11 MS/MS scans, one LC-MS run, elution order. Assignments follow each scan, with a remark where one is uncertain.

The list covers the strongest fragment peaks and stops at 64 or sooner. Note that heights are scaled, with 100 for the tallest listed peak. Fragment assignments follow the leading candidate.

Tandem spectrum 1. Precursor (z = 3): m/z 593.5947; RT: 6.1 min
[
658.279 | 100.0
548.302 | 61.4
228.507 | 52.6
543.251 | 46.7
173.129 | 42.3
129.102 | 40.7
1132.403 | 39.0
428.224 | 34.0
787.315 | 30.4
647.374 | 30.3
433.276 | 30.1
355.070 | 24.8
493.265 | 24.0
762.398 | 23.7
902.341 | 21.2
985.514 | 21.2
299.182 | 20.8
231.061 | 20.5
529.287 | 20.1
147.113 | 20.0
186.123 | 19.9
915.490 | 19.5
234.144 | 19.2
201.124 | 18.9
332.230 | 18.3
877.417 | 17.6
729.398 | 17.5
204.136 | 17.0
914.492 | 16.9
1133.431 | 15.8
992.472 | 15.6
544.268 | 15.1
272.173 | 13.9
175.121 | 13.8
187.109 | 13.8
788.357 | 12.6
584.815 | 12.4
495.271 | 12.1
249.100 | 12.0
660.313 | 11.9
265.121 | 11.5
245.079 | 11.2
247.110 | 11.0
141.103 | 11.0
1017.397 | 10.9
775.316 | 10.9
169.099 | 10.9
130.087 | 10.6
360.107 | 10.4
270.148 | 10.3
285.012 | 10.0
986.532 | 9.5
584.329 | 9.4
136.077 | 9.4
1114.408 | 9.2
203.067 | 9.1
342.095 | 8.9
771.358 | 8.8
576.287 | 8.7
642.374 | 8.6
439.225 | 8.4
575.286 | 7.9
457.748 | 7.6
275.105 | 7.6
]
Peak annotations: 658.279 b6 | 548.302 y4 | 543.251 b5 | 129.102 y1-18 | 1132.403 b10 | 428.224 b4 | 787.315 b7 | 647.374 y5 | 433.276 y3 | 762.398 y6 | 902.341 b8 | 299.182 b3 | 231.061 internal DD | 147.113 y1 | 332.230 y2 | 877.417 y7 | 245.079 internal ED | 130.087 y1-17 | 203.067 internal DD-28
Rank 1: RAAEDDEDDDVDTK(+57.02)K - fair, 70%

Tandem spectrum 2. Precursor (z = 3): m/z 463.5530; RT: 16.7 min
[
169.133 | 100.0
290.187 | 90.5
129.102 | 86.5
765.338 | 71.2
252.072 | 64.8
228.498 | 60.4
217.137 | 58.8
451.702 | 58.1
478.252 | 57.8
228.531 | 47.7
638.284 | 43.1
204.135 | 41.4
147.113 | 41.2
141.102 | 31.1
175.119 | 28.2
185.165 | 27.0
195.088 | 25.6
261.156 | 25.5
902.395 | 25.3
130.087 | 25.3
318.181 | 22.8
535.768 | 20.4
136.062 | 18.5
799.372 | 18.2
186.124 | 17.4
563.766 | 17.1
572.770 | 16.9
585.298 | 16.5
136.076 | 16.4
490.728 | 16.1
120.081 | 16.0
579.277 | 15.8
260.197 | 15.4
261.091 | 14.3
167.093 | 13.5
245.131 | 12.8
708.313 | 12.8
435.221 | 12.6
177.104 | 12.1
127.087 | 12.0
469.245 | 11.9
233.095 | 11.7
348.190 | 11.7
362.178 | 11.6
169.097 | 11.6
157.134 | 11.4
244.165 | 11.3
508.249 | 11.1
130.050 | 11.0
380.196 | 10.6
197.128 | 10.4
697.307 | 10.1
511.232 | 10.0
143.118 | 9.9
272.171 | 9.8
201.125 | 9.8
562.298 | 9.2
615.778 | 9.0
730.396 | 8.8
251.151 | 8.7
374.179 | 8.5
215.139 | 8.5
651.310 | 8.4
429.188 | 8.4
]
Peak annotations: no ion series assigned
Rank 1: no confident match

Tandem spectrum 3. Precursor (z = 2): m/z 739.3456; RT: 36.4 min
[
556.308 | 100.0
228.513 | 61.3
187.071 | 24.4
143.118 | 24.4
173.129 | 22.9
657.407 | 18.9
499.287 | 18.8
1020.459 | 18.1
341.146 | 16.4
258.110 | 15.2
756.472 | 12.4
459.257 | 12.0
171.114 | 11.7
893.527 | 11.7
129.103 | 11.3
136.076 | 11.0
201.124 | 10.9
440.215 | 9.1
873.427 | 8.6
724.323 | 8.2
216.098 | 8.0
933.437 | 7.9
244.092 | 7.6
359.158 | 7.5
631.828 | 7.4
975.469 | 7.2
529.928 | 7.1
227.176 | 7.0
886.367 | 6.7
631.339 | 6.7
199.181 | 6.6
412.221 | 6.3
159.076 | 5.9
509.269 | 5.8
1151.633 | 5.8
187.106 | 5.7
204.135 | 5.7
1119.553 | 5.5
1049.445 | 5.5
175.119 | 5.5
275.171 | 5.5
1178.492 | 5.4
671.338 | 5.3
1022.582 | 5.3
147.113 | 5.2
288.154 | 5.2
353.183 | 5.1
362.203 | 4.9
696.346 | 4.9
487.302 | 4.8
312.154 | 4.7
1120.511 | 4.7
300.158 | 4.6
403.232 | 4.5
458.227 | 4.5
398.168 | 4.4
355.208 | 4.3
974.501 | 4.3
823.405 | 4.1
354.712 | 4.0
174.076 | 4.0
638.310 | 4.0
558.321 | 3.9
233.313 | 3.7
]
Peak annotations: no ion series assigned
Rank 1: no confident match

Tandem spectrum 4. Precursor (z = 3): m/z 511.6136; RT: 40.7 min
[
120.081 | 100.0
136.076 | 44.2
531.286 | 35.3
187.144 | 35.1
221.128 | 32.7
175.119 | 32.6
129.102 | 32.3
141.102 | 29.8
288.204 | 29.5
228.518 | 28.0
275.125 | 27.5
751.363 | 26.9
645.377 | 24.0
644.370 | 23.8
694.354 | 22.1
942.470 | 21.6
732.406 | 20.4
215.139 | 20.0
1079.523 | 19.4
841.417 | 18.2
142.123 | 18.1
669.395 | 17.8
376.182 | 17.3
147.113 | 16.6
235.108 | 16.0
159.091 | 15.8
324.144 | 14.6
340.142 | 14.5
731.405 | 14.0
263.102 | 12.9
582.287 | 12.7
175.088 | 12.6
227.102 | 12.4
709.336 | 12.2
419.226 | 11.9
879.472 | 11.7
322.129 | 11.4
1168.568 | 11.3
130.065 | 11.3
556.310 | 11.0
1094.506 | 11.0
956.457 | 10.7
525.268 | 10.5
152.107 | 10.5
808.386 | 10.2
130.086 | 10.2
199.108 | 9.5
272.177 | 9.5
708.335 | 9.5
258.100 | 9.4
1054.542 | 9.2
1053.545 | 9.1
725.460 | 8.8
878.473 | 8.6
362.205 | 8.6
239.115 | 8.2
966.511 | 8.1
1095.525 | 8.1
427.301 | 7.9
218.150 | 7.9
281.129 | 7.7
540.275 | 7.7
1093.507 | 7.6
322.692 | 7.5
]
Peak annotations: 136.076 Imm-Y | 129.102 a2 | 751.363 y7 | 669.395 b6 | 376.182 y7^2 | 147.113 y1 | 556.310 b5 | 525.268 y5 | 130.086 y1-17 | 362.205 y4
Rank 1: VGDK(+57.02)VLLPEYGGTK - speculative, 20%; or (+57.02)-VGDKVLLPEYGGTK - speculative, 10%; or VGD(+57.02)KVLLPEYGGTK - speculative, 10%

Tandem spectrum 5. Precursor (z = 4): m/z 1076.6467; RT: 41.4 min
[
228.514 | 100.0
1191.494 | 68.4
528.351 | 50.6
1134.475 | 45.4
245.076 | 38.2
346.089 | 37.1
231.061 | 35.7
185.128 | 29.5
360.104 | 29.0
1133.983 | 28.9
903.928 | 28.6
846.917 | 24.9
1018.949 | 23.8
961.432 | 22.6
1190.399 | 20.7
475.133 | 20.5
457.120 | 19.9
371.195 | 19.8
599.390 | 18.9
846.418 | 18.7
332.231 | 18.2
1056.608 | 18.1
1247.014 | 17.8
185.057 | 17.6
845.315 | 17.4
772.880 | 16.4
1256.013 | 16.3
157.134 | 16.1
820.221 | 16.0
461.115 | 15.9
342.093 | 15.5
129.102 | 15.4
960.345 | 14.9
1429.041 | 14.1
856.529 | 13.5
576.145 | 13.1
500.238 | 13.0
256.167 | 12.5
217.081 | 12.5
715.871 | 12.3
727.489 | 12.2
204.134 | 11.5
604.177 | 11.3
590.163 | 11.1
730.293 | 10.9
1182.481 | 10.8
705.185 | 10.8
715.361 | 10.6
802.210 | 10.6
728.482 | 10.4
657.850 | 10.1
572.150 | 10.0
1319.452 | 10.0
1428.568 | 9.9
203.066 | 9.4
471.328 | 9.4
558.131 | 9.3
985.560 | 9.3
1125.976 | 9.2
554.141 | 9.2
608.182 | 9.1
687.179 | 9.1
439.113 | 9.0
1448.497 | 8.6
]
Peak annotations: 1191.494 y20^2 | 528.351 y4 | 1134.475 y19^2 13C | 245.076 internal DE | 346.089 internal DDD | 231.061 internal DD | 185.128 b2 | 360.104 internal DED | 1133.983 y19^2 | 903.928 y15^2 | 846.917 y14^2 13C | 1018.949 y17^2 | 961.432 y16^2 | 1190.399 b11 | 475.133 internal DEDD | 371.195 b4 | 599.390 y5 | 846.418 y14^2 | 332.231 y2 | 1056.608 y9 | 1247.014 y21-18^2 | 845.315 b8 | 772.880 y13^2 | 1256.013 y21^2 | 157.134 a2 | 461.115 internal DDDD | 342.093 internal DED-18 | 129.102 y1-18 | 960.345 b9 | 856.529 y7 | 500.238 b5 | 256.167 b3 | 217.081 internal DE-28 | 727.489 y6 | 730.293 b7 | 1182.481 y20-18^2 | 715.361 y12^2 | 657.850 y11^2 | 1319.452 b12 | 1428.568 y24^2 | 203.066 internal DD-28 | 985.560 y8 | 1448.497 b13
Rank 1: LAADEDDDDDDEEDDDEDDDDDDFDDEEAEEKAPVK(+57.02)K - tentative, 60%; or LAADEDDDDDDEEDDDEDDDDDDFDDEEAEEKAPVKK(+57.02) - speculative, 15%

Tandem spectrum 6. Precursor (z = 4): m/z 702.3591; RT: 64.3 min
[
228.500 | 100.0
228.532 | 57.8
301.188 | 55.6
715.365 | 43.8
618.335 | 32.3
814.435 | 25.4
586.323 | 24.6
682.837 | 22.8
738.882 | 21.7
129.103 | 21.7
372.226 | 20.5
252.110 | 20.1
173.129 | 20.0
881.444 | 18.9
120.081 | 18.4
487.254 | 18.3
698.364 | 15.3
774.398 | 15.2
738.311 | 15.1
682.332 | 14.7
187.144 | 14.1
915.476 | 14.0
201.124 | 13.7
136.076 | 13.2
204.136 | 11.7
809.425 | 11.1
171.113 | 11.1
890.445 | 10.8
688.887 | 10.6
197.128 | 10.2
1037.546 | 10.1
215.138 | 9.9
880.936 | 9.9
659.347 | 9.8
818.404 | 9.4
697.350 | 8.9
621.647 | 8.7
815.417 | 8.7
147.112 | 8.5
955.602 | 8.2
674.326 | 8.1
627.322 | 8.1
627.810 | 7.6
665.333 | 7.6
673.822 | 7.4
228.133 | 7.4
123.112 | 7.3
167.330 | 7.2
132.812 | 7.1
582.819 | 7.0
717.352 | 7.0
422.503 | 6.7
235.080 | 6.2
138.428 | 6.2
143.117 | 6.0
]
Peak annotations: no ion series assigned
Rank 1: unidentified

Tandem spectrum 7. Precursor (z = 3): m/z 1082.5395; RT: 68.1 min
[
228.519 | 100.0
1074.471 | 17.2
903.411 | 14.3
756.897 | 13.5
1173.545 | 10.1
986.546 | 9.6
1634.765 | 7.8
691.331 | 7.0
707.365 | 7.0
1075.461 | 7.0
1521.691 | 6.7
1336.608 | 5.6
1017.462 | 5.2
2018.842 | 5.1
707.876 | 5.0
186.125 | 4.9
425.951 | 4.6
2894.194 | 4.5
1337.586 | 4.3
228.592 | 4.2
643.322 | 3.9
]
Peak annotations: 1074.471 y11 | 903.411 y9 | 756.897 b13^2 | 1173.545 y12 | 986.546 b8 | 1634.765 y16 | 691.331 y7 | 707.365 b12^2 | 1521.691 y15 | 1336.608 y13 | 1017.462 y10
Rank 1: (+57.02)-VLKC(+57.02)ISEVQANNVVLGQYVGNPDGEGEATK - speculative, 20%; or VLK(+57.02)C(+57.02)ISEVQANNVVLGQYVGNPDGEGEATK - speculative, 15%; or VLKC(+57.02)ISE(+57.02)VQANNVVLGQYVGNPDGEGEATK - speculative, 5%

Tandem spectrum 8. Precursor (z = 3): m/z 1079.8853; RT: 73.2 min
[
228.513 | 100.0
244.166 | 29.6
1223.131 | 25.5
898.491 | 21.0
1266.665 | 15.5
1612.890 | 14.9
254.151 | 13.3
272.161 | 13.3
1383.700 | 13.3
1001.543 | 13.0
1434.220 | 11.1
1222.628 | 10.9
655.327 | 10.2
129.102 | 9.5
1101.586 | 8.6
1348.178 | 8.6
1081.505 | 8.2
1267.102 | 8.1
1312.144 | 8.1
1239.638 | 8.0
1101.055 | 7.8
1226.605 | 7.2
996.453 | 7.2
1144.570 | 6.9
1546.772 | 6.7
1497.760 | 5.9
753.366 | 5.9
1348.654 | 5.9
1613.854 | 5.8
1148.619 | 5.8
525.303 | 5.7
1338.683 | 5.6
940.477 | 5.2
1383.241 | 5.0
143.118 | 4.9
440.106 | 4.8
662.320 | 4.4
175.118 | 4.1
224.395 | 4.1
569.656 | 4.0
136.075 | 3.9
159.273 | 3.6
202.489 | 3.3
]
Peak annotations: no ion series assigned
Rank 1: not identified

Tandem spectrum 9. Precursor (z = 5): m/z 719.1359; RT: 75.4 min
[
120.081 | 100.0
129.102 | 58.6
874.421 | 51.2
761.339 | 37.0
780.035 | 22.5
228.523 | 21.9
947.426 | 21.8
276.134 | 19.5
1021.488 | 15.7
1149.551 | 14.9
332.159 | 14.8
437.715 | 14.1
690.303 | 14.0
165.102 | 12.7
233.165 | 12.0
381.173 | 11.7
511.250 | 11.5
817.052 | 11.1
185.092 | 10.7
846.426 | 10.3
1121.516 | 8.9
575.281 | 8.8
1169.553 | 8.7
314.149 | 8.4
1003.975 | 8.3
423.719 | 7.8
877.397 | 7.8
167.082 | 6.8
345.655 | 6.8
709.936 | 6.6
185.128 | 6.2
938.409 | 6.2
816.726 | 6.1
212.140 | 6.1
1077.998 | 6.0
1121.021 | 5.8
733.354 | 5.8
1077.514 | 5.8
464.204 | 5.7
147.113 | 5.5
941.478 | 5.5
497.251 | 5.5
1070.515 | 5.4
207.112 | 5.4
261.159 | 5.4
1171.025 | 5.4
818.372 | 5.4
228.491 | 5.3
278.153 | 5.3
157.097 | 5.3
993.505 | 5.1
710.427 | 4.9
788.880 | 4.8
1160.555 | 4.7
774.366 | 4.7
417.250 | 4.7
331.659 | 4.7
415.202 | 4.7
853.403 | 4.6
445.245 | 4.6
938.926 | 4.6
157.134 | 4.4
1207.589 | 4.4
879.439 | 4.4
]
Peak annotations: no ion series assigned
Rank 1: no reliable match

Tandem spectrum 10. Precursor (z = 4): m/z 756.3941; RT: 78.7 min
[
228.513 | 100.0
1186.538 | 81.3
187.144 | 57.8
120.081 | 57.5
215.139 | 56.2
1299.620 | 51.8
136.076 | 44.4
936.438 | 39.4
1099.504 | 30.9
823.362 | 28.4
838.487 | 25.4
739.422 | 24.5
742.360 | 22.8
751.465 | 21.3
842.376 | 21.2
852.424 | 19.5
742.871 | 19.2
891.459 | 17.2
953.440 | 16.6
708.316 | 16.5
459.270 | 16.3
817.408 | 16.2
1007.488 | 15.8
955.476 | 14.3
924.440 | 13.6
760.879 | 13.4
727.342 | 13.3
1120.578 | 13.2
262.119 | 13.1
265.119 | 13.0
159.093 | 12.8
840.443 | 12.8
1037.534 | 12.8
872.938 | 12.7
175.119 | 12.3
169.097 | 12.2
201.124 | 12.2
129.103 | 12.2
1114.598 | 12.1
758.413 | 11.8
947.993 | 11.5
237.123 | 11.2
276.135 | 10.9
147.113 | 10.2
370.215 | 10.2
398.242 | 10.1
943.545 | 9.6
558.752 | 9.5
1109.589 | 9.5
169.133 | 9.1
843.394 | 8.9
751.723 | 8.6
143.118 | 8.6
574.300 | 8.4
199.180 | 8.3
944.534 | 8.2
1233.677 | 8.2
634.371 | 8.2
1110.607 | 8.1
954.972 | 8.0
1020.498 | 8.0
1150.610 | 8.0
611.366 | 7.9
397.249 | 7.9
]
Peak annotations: 120.081 Imm-F | 838.487 b7 | 739.422 b6 | 459.270 y4 | 817.408 y14^2 | 955.476 y16^2 13C | 760.879 y13^2 | 872.938 y15-17^2 | 175.119 y1 | 1114.598 b9 | 758.413 y7 | 370.215 b6^2 | 943.545 y8 | 574.300 y5 | 954.972 y16^2 | 611.366 b5
Rank 1: IRQNVQVFEFQLTSEEMK(+57.02)AIDGLNR - speculative, 30%; or IRQNVQVFEFQLTSEEM(+57.02)KAIDGLNR - speculative, 5%

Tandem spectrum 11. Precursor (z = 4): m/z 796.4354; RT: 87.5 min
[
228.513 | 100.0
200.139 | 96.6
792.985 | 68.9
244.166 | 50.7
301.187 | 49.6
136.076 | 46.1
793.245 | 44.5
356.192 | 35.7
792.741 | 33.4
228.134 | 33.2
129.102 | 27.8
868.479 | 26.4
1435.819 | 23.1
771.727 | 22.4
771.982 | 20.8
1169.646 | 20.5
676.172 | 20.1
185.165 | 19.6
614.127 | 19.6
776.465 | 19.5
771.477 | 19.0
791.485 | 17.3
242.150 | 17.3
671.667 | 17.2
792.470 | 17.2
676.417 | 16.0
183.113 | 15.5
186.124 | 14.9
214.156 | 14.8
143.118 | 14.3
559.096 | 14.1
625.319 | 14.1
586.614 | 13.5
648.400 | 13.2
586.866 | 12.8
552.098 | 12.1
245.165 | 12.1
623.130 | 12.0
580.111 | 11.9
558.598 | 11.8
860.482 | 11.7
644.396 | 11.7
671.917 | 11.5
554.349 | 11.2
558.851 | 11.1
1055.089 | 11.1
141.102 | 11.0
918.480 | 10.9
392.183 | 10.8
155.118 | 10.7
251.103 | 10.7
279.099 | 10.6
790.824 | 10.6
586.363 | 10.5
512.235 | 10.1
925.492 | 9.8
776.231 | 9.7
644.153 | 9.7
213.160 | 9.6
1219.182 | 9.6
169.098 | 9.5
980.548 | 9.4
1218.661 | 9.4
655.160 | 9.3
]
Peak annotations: 200.139 a2 | 244.166 y2 | 136.076 Imm-Y | 356.192 b3 | 228.134 b2 | 129.102 y1-18 | 868.479 y8 | 1435.819 y13 | 625.319 internal PGEEVI | 860.482 y15^2 | 1055.089 y18^2 | 392.183 internal LDY | 512.235 internal PGEEV
Rank 1: NLQLDYVDLYLIHFPVSVK(+57.02)PGEEVIPK - speculative, 30%

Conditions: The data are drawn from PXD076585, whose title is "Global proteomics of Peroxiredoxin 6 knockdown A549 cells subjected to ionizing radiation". The sample was prepared from Homo sapiens. The sample: strain: A549; material: cells. Proteins were cut into peptides with trypsin. Precursors were fragmented using HCD; instrument: Orbitrap Exploris 480.